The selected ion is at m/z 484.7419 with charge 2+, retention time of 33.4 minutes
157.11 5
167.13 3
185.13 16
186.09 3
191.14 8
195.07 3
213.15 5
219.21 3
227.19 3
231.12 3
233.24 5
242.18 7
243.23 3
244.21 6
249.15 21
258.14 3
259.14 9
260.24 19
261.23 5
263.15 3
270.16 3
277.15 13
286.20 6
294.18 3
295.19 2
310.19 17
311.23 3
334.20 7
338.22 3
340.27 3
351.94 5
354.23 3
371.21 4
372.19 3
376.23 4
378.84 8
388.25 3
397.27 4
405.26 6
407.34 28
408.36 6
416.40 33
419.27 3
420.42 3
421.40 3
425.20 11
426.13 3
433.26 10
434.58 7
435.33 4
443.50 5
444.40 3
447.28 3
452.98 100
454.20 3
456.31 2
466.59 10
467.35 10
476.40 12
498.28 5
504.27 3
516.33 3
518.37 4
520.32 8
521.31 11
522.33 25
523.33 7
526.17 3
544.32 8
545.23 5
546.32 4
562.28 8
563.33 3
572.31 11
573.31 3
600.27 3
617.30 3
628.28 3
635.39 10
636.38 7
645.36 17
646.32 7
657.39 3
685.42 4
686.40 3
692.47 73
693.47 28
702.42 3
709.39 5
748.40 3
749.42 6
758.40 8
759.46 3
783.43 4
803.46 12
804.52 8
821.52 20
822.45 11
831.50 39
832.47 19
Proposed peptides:
* M[Oxidation]EGLDFIK | 0.99
PTMs: oxidation on M1 | Explained intensity: 35% | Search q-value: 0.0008 | Residues whose order the peaks leave open: none
Marked peaks: 249.15 is a2, 259.14 is b2-H2O, 260.24 is y2, 277.15 is b2, 334.20 is b3, 407.34 is y3, 408.36 is y3 13C, 447.28 is b4, 522.33 is y4, 523.33 is y4 13C, 544.32 is b5-H2O, 562.28 is b5, 563.33 is b5 13C, 635.39 is y5, 692.47 is y6, 693.47 is y6 13C, 709.39 is b6, 803.46 is y7-H2O, 821.52 is y7, 822.45 is b7

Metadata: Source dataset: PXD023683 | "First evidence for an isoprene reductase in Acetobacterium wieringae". Conditions of this sample: organism: enrichment culture (Acetobacterium wieringae and Comamonas sp.); material: cells; medium: H2/bicarbonate minimal medium; treatment: no isoprene; time: 10 days. Digestion protease: trypsin. Instrument: Orbitrap Fusion Lumos; fragmentation: HCD. Fragment tolerance: 0.5 m/z.